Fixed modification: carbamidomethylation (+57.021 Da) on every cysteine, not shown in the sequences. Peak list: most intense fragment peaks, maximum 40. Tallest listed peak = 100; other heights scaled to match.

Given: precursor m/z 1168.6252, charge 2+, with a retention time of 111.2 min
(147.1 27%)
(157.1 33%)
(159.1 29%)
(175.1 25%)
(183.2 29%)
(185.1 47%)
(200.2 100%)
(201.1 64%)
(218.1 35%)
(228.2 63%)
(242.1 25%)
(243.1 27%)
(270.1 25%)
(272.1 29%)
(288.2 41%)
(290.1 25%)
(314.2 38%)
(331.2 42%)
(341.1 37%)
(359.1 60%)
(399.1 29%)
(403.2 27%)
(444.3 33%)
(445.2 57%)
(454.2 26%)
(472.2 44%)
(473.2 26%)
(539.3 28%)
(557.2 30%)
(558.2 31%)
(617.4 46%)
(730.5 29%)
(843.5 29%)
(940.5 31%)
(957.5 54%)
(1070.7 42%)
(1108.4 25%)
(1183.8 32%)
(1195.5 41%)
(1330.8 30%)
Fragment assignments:
m/z 228.2: y2-H2O
m/z 957.5: y9
m/z 185.1: b2
m/z 617.4: y6
m/z 1070.7: y10
m/z 314.2: b3
m/z 157.1: a2 or y1-H2O
m/z 1183.8: y11
m/z 1330.8: y12
m/z 730.5: y7
m/z 843.5: y8
m/z 399.1: a4
m/z 175.1: y1
ID: ALELGCGTGFFLLNLIQSGVAR (confidence 90%)
Mods: only the fixed ones | Elemental formula: C105H170N28O30S | Calculated monoisotopic mass: 2335.2358 Da | Matched intensity: 33% | Bonds covered: 10 of 21 | Source protein: Methyltransferase, UbiE/COQ5 family protein (MSMEG_1049, A0QRA8) | Location: 80-101 | Measured neutral mass: 2335.236 Da

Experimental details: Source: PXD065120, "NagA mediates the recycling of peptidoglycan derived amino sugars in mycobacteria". Organism of origin: Mycolicibacterium smegmatis. Sample details: material: whole cells; medium: Middlebrook 7H9; time: mid-exponential phase (OD600 0.8); genotype: nagA deletion mutant. Cleavage enzyme: trypsin. The instrument used was Orbitrap Fusion. Fragment masses are of low resolution, good to about 0.5 m/z.